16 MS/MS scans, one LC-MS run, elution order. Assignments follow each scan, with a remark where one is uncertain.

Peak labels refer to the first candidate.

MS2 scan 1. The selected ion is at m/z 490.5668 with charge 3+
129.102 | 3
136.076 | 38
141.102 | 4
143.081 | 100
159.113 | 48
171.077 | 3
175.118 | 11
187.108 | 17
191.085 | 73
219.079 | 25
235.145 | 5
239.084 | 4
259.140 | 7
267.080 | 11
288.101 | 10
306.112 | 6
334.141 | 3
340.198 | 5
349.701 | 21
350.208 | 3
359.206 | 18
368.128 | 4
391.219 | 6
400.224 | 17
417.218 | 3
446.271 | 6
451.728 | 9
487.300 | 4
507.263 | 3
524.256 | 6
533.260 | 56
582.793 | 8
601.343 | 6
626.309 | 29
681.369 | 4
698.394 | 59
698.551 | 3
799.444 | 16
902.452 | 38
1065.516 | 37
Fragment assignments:
| m/z | ion |
|---|---|
| 175.118 | y1 |
| 359.206 | y3 |
| 487.300 | y4 |
| 601.343 | y5 |
| 698.394 | y6 |
| 349.701 | y6²⁺ |
| 799.444 | y7 |
| 400.224 | y7²⁺ |
| 902.452 | y8 |
| 451.728 | y8²⁺ |
| 1065.516 | y9 |
| 533.260 | y9²⁺ |
| 582.793 | y10²⁺ |
| 626.309 | y11²⁺ |
| 219.079 | b2 |
| 306.112 | b3 |
| 235.145 | y4-H2O²⁺ |
| 681.369 | y6-NH3 |
| 391.219 | y7-H2O²⁺ |
| 524.256 | y9-H2O²⁺ |
| 288.101 | b3-H2O |
| 191.085 | a2 |
| 159.113 | int. SV-CO |
| 187.108 | int. SV |
| 239.084 | int. YC-CO |
| 267.080 | int. YC |
| 340.198 | int. PNK |
| 368.128 | int. YCT |
| 136.076 | Y immonium |
Interpretation: SMSVYCTPNKPSR - 99%
Formula: C61H100N18O20S2; Error: -1.2 ppm; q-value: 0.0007; Measured neutral mass: 1468.679 Da

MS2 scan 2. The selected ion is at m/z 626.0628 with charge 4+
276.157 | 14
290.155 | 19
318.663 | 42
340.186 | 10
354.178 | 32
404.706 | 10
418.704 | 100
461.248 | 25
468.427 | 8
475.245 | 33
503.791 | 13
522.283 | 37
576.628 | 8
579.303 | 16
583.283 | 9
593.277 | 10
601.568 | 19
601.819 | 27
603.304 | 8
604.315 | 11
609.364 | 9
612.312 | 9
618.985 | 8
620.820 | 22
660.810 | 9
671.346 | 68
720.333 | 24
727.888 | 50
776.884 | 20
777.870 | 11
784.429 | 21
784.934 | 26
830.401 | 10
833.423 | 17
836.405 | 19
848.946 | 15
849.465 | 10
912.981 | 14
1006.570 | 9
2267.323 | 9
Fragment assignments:
| m/z | ion |
|---|---|
| 522.283 | y10²⁺ |
| 720.333 | y13²⁺ |
| 776.884 | y14²⁺ |
| 833.423 | y15²⁺ |
| 579.303 | b5 |
| 290.155 | b5²⁺ |
| 318.663 | b6²⁺ |
| 354.178 | b7²⁺ |
| 836.405 | b8 |
| 418.704 | b8²⁺ |
| 475.245 | b9²⁺ |
| 620.820 | y12-H3PO4²⁺ |
| 660.810 | y12-H2O²⁺ |
| 671.346 | y13-H3PO4²⁺ |
| 727.888 | y14-H3PO4²⁺ |
| 784.429 | y15-H3PO4²⁺ |
| 848.946 | y16-H3PO4²⁺ |
| 912.981 | y18-H3PO4²⁺ |
| 601.568 | parent-H3PO4⁴⁺ |
| 601.819 | parent-H3PO4⁴⁺+i |
| 784.934 | y15-H3PO4²⁺+i |
Interpretation: ARVDHGAEIITQS(ph)PSRSSVASPR - 85%
Formula: C100H170N35O38P; Error: +1.5 ppm; Measured neutral mass: 2500.222 Da

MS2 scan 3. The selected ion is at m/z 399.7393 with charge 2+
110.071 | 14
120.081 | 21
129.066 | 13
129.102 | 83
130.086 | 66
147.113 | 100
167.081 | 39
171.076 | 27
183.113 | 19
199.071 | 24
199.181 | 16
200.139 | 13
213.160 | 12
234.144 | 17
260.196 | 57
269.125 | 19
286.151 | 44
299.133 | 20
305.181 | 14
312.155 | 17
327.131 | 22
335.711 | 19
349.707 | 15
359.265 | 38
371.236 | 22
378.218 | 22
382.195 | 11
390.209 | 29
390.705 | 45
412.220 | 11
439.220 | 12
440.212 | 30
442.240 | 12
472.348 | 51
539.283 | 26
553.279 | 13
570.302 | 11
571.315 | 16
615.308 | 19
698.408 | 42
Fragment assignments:
| m/z | ion |
|---|---|
| 147.113 | y1 |
| 260.196 | y2 |
| 359.265 | y3 |
| 472.348 | y4 |
| 335.711 | y6²⁺ |
| 129.066 | b2 |
| 327.131 | b4 |
| 440.212 | b5 |
| 539.283 | b6 |
| 129.102 | y1-H2O |
| 130.086 | y1-NH3 |
| 299.133 | a4 |
| 412.220 | a5 |
| 312.155 | int. S(-h2o)EI |
Interpretation: GAS(-h2o)EIVLK - 50% or GASE(-h2o)IVLK - 40%
Measured neutral mass: 797.464 Da

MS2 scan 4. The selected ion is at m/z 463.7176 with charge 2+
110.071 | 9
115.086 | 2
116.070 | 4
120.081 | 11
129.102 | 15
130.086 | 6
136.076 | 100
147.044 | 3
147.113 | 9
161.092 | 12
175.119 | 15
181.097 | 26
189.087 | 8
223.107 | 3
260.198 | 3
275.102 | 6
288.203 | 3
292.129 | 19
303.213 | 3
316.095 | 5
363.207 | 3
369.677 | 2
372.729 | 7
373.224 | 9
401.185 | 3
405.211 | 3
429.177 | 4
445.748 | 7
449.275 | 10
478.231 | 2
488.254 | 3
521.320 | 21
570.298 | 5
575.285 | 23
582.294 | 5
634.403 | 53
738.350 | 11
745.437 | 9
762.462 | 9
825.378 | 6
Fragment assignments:
| m/z | ion |
|---|---|
| 147.113 | y1 |
| 260.198 | y2 |
| 363.207 | y3 |
| 478.231 | y4 |
| 575.285 | y5 |
| 738.350 | y6 |
| 369.677 | y6²⁺ |
| 825.378 | y7 |
| 189.087 | b2 |
| 129.102 | y1-H2O |
| 130.086 | y1-NH3 |
| 161.092 | a2 |
| 316.095 | int. PDC |
| 429.177 | int. PDCI |
| 136.076 | Y immonium |
Interpretation: TSYPDCIK - 99%
Formula: C40H63N9O14S; Error: -0.9 ppm; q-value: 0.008; Measured neutral mass: 925.421 Da

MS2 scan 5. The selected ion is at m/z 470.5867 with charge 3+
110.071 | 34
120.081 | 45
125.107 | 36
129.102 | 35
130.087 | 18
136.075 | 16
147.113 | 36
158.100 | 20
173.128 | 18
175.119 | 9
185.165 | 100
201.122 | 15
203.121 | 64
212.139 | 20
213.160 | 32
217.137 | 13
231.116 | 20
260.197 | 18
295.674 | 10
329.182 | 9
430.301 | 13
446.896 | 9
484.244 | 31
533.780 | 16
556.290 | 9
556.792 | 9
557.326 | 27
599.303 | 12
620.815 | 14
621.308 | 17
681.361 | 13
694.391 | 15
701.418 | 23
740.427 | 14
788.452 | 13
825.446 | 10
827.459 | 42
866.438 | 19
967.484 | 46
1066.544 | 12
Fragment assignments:
| m/z | ion |
|---|---|
| 147.113 | y1 |
| 557.326 | y5 |
| 694.391 | y6 |
| 866.438 | y8 |
| 967.484 | y9 |
| 484.244 | y9²⁺ |
| 1066.544 | y10 |
| 533.780 | y10²⁺ |
| 599.303 | y11²⁺ |
| 213.160 | b2 |
| 129.102 | y1-H2O |
| 130.087 | y1-NH3 |
| 201.122 | y2-NH3 |
| 329.182 | y3-H2O |
| 185.165 | a2 |
| 203.121 | int. MV-CO |
| 231.116 | int. MV |
| 110.071 | H immonium |
Interpretation: VIMVTGDHPIT(fo)AK - 90%
Formula: C62H104N16O19S; Error: -0.1 ppm; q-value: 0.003; Measured neutral mass: 1408.738 Da

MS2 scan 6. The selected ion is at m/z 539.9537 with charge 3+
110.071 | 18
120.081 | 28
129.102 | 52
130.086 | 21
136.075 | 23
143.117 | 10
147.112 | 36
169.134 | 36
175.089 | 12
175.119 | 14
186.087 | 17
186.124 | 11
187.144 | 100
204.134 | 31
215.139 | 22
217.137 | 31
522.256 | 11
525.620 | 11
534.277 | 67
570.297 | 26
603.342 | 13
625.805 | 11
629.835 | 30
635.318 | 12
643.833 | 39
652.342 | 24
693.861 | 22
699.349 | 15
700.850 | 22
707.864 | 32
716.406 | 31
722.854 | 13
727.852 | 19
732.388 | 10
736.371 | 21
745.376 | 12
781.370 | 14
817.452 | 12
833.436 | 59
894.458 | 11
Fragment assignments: none
Interpretation: no confident match
Measured neutral mass: 1616.839 Da

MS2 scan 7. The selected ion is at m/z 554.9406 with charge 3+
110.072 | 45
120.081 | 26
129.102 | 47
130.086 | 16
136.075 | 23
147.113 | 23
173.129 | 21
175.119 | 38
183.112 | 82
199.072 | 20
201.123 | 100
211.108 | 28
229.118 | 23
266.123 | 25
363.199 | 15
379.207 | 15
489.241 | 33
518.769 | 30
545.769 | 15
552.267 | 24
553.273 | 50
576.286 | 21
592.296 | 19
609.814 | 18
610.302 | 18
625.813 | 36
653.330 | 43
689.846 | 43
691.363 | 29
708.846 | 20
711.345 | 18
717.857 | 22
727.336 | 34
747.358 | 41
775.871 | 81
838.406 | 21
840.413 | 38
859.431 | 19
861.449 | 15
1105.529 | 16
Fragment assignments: none
Interpretation: unidentified
Measured neutral mass: 1661.800 Da

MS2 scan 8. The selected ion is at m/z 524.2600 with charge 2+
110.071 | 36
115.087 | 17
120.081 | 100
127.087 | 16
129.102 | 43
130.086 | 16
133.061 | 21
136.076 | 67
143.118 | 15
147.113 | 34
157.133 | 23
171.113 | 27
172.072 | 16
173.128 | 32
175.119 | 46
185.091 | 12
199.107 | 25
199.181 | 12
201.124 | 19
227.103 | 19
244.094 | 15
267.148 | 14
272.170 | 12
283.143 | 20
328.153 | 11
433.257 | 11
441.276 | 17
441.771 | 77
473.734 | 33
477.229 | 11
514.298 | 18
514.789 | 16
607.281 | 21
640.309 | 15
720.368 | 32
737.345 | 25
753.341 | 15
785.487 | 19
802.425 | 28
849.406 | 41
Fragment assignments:
| m/z | ion |
|---|---|
| 175.119 | y1 |
| 607.281 | y4 |
| 720.368 | y5 |
| 849.406 | y6 |
| 473.734 | y7²⁺ |
| 199.107 | b2 |
| 328.153 | b3 |
| 171.113 | a2 |
Interpretation: TPELTW(ox)ER - 70%
Measured neutral mass: 1046.505 Da

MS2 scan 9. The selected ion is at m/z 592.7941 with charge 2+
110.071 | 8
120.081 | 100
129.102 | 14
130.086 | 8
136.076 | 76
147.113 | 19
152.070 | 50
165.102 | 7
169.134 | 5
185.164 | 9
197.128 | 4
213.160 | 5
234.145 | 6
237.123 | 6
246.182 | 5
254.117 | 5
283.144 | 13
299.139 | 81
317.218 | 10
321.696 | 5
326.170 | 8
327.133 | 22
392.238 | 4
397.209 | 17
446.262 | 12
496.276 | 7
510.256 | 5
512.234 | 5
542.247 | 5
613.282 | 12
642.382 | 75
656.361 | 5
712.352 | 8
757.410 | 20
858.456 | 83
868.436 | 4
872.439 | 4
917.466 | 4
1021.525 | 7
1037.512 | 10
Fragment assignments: none
Interpretation: no reliable match
Measured neutral mass: 1183.574 Da

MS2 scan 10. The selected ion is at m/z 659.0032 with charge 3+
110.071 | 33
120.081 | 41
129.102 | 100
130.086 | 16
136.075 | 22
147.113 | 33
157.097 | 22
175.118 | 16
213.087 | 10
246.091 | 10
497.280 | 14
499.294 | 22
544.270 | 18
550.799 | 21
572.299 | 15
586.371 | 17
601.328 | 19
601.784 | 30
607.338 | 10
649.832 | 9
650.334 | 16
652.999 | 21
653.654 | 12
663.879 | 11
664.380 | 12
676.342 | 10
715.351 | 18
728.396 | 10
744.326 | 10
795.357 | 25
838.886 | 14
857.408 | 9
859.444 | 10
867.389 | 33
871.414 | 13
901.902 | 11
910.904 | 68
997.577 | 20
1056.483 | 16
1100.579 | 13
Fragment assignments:
| m/z | ion |
|---|---|
| 147.113 | y1 |
| 997.577 | y9 |
| 499.294 | y9²⁺ |
| 1100.579 | y10 |
| 550.799 | y10²⁺ |
| 607.338 | y11²⁺ |
| 663.879 | y12²⁺ |
| 728.396 | y13²⁺ |
| 859.444 | y15²⁺ |
| 129.102 | y1-H2O |
| 130.086 | y1-NH3 |
| 744.326 | b6-H2O |
| 857.408 | b7-H2O |
| 652.999 | parent-H2O³⁺ |
| 120.081 | F immonium |
| 664.380 | y12²⁺+i |
Interpretation: QEDFELLCPDGTRKPVK - 90%
Formula: C86H139N23O28S; Error: -0.1 ppm; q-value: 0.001; Measured neutral mass: 1973.988 Da

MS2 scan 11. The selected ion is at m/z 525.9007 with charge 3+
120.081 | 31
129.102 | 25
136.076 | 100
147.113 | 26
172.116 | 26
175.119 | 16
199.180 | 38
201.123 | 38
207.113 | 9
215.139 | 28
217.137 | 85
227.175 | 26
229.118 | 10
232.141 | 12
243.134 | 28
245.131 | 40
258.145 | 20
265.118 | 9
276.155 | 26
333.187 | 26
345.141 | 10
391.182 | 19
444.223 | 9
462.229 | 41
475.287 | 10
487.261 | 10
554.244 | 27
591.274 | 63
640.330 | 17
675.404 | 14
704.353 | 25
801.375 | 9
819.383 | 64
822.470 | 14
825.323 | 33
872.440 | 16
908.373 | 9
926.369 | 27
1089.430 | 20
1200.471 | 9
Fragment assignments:
| m/z | ion |
|---|---|
| 147.113 | y1 |
| 276.155 | y2 |
| 391.182 | y3 |
| 554.244 | y4 |
| 825.323 | y7 |
| 926.369 | y8 |
| 1089.430 | y9 |
| 245.131 | b2 |
| 487.261 | b4 |
| 129.102 | y1-H2O |
| 258.145 | y2-H2O |
| 1200.471 | y10-H2O |
| 217.137 | a2 |
| 199.180 | int. LL-CO |
| 215.139 | int. LE-CO |
| 227.175 | int. LL |
| 243.134 | int. LE |
| 265.118 | int. YT |
| 136.076 | Y immonium |
Interpretation: MLLEYTDS(-h2o)SYDEK - 30% or MLLEYTDSS(-h2o)YDEK - 30% or MLLEYTD(-h2o)SSYDEK - 25% or MLLEYT(-h2o)DSSYDEK - 5%
Measured neutral mass: 1574.680 Da

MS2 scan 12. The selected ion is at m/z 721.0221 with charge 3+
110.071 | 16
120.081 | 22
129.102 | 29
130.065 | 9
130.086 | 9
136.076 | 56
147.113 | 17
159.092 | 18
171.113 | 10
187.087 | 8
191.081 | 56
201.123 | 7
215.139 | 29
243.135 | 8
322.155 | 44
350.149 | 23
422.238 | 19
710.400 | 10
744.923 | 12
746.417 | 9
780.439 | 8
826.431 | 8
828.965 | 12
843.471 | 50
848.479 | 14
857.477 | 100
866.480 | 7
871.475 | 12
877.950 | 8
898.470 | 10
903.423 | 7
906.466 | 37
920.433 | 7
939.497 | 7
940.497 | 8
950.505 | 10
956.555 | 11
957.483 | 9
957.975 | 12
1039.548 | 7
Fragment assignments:
| m/z | ion |
|---|---|
| 147.113 | y1 |
| 746.417 | y7 |
| 843.471 | y8 |
| 422.238 | y8²⁺ |
| 956.555 | y9 |
| 710.400 | y13²⁺ |
| 877.950 | y16²⁺ |
| 906.466 | y17²⁺ |
| 350.149 | b2 |
| 129.102 | y1-H2O |
| 130.086 | y1-NH3 |
| 744.923 | y14-H3PO4²⁺ |
| 780.439 | y15-H3PO4²⁺ |
| 828.965 | y16-H3PO4²⁺ |
| 857.477 | y17-H3PO4²⁺ |
| 950.505 | y18-H3PO4²⁺ |
| 322.155 | a2 |
| 110.071 | H immonium |
| 120.081 | F immonium |
| 136.076 | Y immonium |
| 159.092 | W immonium |
Interpretation: YWGPAS(ph)PTHKLPPIFAGNK - 95%
Formula: C100H146N25O27P; Error: -5.2 ppm; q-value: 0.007; Measured neutral mass: 2160.044 Da

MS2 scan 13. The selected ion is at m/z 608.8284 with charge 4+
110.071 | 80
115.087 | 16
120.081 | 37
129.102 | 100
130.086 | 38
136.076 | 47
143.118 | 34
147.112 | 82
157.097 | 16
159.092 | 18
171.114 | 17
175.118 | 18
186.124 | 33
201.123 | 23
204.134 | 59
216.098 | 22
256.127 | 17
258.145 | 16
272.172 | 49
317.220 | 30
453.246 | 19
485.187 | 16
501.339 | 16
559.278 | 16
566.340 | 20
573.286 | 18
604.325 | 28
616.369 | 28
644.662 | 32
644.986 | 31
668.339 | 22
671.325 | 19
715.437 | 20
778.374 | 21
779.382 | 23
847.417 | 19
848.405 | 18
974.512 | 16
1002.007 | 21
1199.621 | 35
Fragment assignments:
| m/z | ion |
|---|---|
| 147.112 | y1 |
| 204.134 | y2 |
| 317.220 | y3 |
| 501.339 | y5 |
| 616.369 | y6 |
| 715.437 | y7 |
| 1199.621 | y11 |
| 566.340 | b5 |
| 453.246 | b7²⁺ |
| 644.662 | b16³⁺ |
| 1002.007 | b17²⁺ |
| 668.339 | b17³⁺ |
| 129.102 | y1-H2O |
| 130.086 | y1-NH3 |
| 186.124 | y2-H2O |
| 175.118 | b3-H2O²⁺ |
| 974.512 | b8-H2O |
| 604.325 | parent-H2O⁴⁺ |
| 143.118 | int. LG-CO |
| 171.114 | int. LG |
| 201.123 | int. SL |
| 485.187 | int. PEEE |
| 110.071 | H immonium |
| 159.092 | W immonium |
Interpretation: RPIAQW(ox)HSLKPEEEVDALLGK - 50% or RPIAQWH(ox)SLKPEEEVDALLGK - 20%
Measured neutral mass: 2431.284 Da

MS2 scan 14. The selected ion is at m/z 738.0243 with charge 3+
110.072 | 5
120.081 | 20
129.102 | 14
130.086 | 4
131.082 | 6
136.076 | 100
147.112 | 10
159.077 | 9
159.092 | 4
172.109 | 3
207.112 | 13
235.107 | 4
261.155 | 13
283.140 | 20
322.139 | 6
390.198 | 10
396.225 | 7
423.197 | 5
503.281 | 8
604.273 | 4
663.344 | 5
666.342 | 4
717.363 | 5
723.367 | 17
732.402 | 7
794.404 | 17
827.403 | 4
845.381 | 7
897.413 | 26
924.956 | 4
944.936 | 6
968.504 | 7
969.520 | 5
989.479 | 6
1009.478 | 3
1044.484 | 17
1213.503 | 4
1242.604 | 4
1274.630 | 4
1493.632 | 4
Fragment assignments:
| m/z | ion |
|---|---|
| 147.112 | y1 |
| 732.402 | y6 |
| 924.956 | y16²⁺ |
| 989.479 | y17²⁺ |
| 235.107 | b2 |
| 1213.503 | b10 |
| 129.102 | y1-H2O |
| 130.086 | y1-NH3 |
| 207.112 | a2 |
| 120.081 | F immonium |
| 136.076 | Y immonium |
| 159.092 | W immonium |
Interpretation: AYEFAERCNEPAVWSQLAK - 85%
Formula: C99H146N26O30S; Error: +4.1 ppm; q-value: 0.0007; Measured neutral mass: 2211.051 Da

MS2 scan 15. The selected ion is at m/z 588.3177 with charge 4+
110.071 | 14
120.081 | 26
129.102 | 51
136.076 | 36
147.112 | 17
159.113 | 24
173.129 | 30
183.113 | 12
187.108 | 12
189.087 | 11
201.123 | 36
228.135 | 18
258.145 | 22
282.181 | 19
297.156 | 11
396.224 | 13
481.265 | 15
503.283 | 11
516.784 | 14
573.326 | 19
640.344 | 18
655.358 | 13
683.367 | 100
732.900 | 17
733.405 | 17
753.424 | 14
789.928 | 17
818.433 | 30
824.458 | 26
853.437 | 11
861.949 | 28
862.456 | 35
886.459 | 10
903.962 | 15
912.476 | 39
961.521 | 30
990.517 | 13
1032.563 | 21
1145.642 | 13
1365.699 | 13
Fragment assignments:
| m/z | ion |
|---|---|
| 147.112 | y1 |
| 503.283 | y4 |
| 640.344 | y5 |
| 753.424 | y6 |
| 824.458 | y7 |
| 961.521 | y8 |
| 481.265 | y8²⁺ |
| 1032.563 | y9 |
| 516.784 | y9²⁺ |
| 1145.642 | y10 |
| 573.326 | y10²⁺ |
| 683.367 | y12²⁺ |
| 732.900 | y13²⁺ |
| 789.928 | y14²⁺ |
| 818.433 | y15²⁺ |
| 861.949 | y16²⁺ |
| 912.476 | y17²⁺ |
| 990.517 | y19²⁺ |
| 201.123 | b2 |
| 886.459 | b10 |
| 129.102 | y1-H2O |
| 258.145 | y2-H2O |
| 853.437 | y16-NH3²⁺ |
| 903.962 | y17-NH3²⁺ |
| 183.113 | b2-H2O |
| 282.181 | b3-H2O |
| 173.129 | a2 |
| 159.113 | int. SV-CO |
| 187.108 | int. SV |
| 189.087 | int. TS |
| 228.135 | int. QV |
| 110.071 | H immonium |
| 136.076 | Y immonium |
| 733.405 | y13²⁺+i |
| 862.456 | y16²⁺+i |
Interpretation: ISVAGVTSGNVGYLAHAIHQVT(fo)K - 90%
Formula: C104H168N30O32; Error: -1.0 ppm; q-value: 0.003; Measured neutral mass: 2349.242 Da

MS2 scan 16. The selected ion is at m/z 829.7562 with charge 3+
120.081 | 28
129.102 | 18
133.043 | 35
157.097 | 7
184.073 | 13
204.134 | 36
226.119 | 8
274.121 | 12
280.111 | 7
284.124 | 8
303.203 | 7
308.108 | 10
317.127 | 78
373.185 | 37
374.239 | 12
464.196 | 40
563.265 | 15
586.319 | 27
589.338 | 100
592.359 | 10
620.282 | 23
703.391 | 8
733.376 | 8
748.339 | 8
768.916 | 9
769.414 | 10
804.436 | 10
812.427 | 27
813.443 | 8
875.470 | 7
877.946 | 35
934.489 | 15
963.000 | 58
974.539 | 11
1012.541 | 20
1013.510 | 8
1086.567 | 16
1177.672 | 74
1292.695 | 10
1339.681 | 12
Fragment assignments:
| m/z | ion |
|---|---|
| 204.134 | y2 |
| 303.203 | y3 |
| 374.239 | y4 |
| 586.319 | y6 |
| 1177.672 | y12 |
| 589.338 | y12²⁺ |
| 1292.695 | y13 |
| 703.391 | y14²⁺ |
| 768.916 | y15²⁺ |
| 812.427 | y16²⁺ |
| 877.946 | y17²⁺ |
| 934.489 | y18²⁺ |
| 963.000 | y19²⁺ |
| 1012.541 | y20²⁺ |
| 157.097 | b1 |
| 317.127 | b2 |
| 464.196 | b3 |
| 563.265 | b4 |
| 620.282 | b5 |
| 733.376 | b6 |
| 129.102 | a1 |
| 280.111 | int. C(cam)F-CO |
| 284.124 | int. PDA |
| 308.108 | int. C(cam)F |
| 592.359 | int. PPRAAV |
| 120.081 | F immonium |
| 133.043 | C(cam) immonium |
| 769.414 | y15²⁺+i |
Interpretation: (carb)-LC(cam)FVGLMSMIDPPRAAVPDAVGK - 90%
Formula: C109H179N29O31S3; Error: -0.7 ppm; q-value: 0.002; Measured neutral mass: 2486.247 Da

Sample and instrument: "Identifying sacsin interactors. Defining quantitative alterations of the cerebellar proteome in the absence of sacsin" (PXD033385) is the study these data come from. The study covers Homo sapiens and Mus musculus. The study asks what sacsin, the protein lost in the neurodegenerative ataxia ARSACS, does in neurons. Endogenous sacsin was immunoprecipitated from SH-SY5Y cells differentiated into neurons, with SACS knockout cells as the negative control, to find its interactors. Label-free proteomics compared cerebella of 5-month-old Sacs knockout and wild-type mice (3 each, each injected twice). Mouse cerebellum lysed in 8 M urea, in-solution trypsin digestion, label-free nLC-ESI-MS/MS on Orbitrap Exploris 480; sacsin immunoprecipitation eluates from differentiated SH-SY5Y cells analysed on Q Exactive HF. The sample: strain: C57BL/6; material: cerebellum; genotype: wild type; extract: whole tissue lysate (8 M urea); method: Orbitrap Exploris 480. The proteins had been digested by trypsin. Acquired with HCD fragmentation.